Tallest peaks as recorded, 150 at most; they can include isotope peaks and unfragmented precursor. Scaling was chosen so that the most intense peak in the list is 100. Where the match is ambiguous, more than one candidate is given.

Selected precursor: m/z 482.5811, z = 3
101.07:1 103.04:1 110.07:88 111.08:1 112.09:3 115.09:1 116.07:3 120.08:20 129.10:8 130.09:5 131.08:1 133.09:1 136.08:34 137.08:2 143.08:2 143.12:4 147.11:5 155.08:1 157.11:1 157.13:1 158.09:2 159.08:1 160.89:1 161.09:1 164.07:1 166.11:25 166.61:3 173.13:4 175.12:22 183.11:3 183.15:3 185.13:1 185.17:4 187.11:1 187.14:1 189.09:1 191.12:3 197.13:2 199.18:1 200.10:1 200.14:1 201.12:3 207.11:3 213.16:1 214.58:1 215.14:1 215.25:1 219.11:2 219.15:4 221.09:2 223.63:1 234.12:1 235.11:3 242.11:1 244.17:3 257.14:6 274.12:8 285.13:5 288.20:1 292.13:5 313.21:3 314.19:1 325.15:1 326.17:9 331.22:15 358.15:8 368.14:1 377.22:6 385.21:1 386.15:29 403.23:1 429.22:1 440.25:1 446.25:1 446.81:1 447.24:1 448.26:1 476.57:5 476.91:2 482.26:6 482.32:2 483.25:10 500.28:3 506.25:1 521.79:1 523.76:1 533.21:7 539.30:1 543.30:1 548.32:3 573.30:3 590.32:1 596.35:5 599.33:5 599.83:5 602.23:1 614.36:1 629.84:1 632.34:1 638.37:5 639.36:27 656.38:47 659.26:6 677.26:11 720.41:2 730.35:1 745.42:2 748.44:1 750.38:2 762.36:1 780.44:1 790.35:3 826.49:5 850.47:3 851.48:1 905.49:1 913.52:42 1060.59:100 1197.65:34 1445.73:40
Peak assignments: 175.12 = y1 +R, 331.22 = y2 +R, 166.11 = y2^2+, 446.25 = y3 +D, 223.63 = y3^2+, 656.38 = y5 +PL, 826.49 = y7 +GI, 913.52 = y8 +S, 1060.59 = y9 +F, 1197.65 = y10 +H, 599.33 = y10^2+, 386.15 = b3 +[+27.9949]-GYH, 533.21 = b4 +F, 677.26 = b6 +SG, 790.35 = b7 +I, 157.11 = y1-18, 158.09 = y1-17, 313.21 = y2-18, 314.19 = y2-17, 429.22 = y3-17, 638.37 = y5-18, 639.36 = y5-17, 448.26 = y8-18^2+, 521.79 = y9-18^2+, 590.32 = y10-18^2+, 368.14 = b3-18, 602.23 = b5-18, 659.26 = b6-18, 221.09 = a2, 358.15 = a3, 762.36 = a7, 1445.73 = parent, 207.11 = FS-28 internal, 235.11 = FS internal, 257.14 = HF-28 internal, 274.12 = FSG-18 internal, 285.13 = HF internal, 292.13 = FSG internal, 326.17 = PLD internal, 110.07 = immonium H, 112.09 = immonium R-17, 120.08 = immonium F, 136.08 = immonium Y, 111.08 = immonium H isotope, 137.08 = immonium Y isotope, 166.61 = y2^2+ isotope
Peptide: [+27.9949]-GYHFSGIPLDRR
Confidence in the match: 0.90
Modifications: formylation on the N-terminus | Calculated monoisotopic mass: 1444.7211 Da | Precursor mass error: +0.2 ppm

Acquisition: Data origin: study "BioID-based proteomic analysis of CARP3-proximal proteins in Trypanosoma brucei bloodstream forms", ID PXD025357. Taxonomy: Trypanosoma brucei. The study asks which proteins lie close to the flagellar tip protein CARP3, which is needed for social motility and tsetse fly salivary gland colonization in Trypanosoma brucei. The sample: material: cells; time: bloodstream form. Proteolysis: trypsin. MS instrument: Q Exactive. Peaks come from MaxQuant's processed lists, in which most multiply charged fragments are given as 1+.